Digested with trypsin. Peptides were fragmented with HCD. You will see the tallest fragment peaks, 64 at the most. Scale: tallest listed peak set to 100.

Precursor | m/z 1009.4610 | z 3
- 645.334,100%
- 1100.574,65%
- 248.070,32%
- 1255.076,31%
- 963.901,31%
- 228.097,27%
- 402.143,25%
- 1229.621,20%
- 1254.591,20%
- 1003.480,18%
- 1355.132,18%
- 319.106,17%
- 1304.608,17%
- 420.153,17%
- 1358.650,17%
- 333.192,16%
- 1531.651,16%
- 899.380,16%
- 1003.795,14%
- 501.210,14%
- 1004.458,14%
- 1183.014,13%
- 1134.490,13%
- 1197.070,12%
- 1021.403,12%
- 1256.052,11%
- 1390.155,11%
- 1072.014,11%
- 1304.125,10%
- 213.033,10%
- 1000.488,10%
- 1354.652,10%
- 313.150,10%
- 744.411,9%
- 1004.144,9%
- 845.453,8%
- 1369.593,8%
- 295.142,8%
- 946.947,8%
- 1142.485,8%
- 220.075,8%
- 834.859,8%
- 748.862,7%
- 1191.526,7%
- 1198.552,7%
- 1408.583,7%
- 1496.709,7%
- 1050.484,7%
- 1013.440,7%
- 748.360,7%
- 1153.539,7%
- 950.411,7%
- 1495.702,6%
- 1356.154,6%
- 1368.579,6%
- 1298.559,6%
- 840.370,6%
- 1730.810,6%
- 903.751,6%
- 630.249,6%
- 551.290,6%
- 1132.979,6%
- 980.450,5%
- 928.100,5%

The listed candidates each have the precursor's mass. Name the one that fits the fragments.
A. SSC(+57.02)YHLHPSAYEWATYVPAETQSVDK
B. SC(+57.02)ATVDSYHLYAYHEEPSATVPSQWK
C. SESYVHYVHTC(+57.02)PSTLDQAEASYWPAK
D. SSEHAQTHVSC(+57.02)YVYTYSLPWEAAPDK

B
b and y ion matches: 0 for A, 29 for B, 0 for C and 0 for D.

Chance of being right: 99%
Interpreted peaks: {"645.334": "y5", "1100.574": "y10", "248.070": "b2", "963.901": "b16^2+", "402.143": "b4-H2O", "1229.621": "y11", "1254.591": "y21^2+", "1003.480": "y17^2+", "319.106": "b3", "420.153": "b4", "1358.650": "y12", "333.192": "y2", "1531.651": "b13", "899.380": "b15^2+", "1003.795": "prec-NH3^3+", "501.210": "b5-H2O", "1134.490": "b10", "1197.070": "y20^2+", "1021.403": "b9", "1390.155": "y24^2+", "1072.014": "y18^2+", "1304.125": "y22^2+", "1354.652": "y23^2+", "313.150": "int PSQ", "744.411": "y6", "845.453": "y7", "1369.593": "b12 iso1", "295.142": "int PSQ-H2O", "946.947": "y16^2+", "220.075": "a2", "834.859": "b14^2+", "748.862": "y13^2+ iso1", "1191.526": "b21^2+", "1496.709": "y13 iso1", "748.360": "y13^2+", "1153.539": "y19^2+", "1495.702": "y13", "1368.579": "b12", "1132.979": "b20-H2O^2+", "980.450": "y25^3+"}